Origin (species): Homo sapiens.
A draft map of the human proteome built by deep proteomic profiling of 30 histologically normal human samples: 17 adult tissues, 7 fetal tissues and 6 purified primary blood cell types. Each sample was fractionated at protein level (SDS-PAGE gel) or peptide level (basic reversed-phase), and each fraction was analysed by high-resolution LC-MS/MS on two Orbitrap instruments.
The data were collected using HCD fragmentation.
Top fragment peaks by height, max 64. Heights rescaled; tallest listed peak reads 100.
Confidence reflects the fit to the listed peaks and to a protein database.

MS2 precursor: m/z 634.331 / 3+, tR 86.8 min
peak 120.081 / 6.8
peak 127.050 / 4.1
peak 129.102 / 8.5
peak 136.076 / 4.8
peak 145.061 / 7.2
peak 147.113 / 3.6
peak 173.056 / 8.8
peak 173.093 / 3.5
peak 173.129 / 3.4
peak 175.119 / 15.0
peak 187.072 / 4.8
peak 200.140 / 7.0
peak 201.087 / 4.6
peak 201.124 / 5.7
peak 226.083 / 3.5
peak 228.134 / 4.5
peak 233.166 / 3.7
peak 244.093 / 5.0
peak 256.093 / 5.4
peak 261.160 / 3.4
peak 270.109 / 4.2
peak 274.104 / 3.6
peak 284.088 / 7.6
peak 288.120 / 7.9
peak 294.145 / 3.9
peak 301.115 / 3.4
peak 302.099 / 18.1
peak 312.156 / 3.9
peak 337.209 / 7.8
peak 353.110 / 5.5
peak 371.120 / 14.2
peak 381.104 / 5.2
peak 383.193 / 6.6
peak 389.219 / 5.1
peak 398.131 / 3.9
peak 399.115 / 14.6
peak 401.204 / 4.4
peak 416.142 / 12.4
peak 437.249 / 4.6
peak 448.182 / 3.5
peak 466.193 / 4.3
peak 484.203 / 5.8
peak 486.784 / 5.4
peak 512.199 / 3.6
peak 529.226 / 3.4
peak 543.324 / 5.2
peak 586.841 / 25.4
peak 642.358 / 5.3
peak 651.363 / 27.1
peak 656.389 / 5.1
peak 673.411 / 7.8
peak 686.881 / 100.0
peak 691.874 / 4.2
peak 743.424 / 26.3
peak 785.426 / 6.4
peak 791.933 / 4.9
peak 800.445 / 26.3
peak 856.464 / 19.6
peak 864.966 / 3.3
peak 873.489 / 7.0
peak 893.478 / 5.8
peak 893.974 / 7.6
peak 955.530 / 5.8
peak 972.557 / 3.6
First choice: N(+0.98)GENIAESLVAEGLATRR
Confidence in the match: very high
Lower-ranked matches: nothing close
Modified residues: deamidation on N1 | Calculated mass: 1899.9650 Da | Share of listed intensity explained: 82% | Protein match: Staphylococcal nuclease domain-containing protein 1 (SND1, Q7KZF4) | Protein positions: 119-136 | Measured neutral mass: 1899.971 Da | Residues whose order the peaks leave open: A11-E12, G13-R17
Assignments:
m/z 145.061: a2
m/z 173.056: b2
m/z 173.093: int(AT)
m/z 173.129: int(SL-CO)
m/z 175.119: y1
m/z 187.072: int(GE)
m/z 200.140: int(NI-CO)
m/z 201.087: int(AE)
m/z 201.124: int(SL)
m/z 226.083: int(EN-H2O)
m/z 228.134: int(NI)
m/z 244.093: int(EN)
m/z 270.109: int(AES-H2O)
m/z 274.104: a3
m/z 284.088: b3-H2O
m/z 288.120: int(AES)
m/z 301.115: int(GEN)
m/z 302.099: b3
m/z 337.209: y6^2
m/z 398.131: b4-H2O
m/z 399.115: b4-NH3
m/z 401.204: int(IAES)
m/z 416.142: b4
m/z 437.249: y8^2
m/z 486.784: y9^2
m/z 512.199: b5-NH3
m/z 529.226: b5
m/z 543.324: y10^2
m/z 586.841: y11^2
m/z 642.358: y12-H2O^2
m/z 651.363: y12^2
m/z 656.389: y6-NH3
m/z 673.411: y6
m/z 686.881: y13^2
m/z 743.424: y14^2
m/z 785.426: y7-NH3
m/z 791.933: y15-NH3^2
m/z 800.445: y15^2
m/z 856.464: y8-NH3
m/z 864.966: y16^2
m/z 873.489: y8
m/z 893.478: y17^2
m/z 893.974: y17^2 M+1
m/z 955.530: y9-NH3
m/z 972.557: y9